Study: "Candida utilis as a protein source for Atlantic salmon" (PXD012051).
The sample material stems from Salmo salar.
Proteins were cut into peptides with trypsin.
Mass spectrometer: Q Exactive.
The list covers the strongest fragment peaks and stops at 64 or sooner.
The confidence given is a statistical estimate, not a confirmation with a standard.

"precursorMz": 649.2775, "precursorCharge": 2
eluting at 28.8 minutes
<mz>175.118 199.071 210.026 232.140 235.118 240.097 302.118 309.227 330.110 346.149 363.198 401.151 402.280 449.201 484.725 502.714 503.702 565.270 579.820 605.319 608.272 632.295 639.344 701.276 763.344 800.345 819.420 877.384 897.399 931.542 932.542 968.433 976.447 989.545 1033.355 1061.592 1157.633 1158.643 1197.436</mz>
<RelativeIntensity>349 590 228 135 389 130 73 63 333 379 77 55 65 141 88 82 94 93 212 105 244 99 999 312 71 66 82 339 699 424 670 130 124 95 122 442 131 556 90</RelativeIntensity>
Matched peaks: y1 at 175.118, y2 at 232.140, y6 at 701.276, y7 at 800.345, y8 at 897.399, y8(2+) at 449.201, y9 at 968.433, y9(2+) at 484.725, b2 at 199.071, b3 at 330.110, b4 at 401.151, a3 at 302.118
Match: (+26)-DGMAPVC(cam)GHDGR
P(correct): 0.60
Alternatives: none in contention
Precursor neutral mass: 1296.540 Da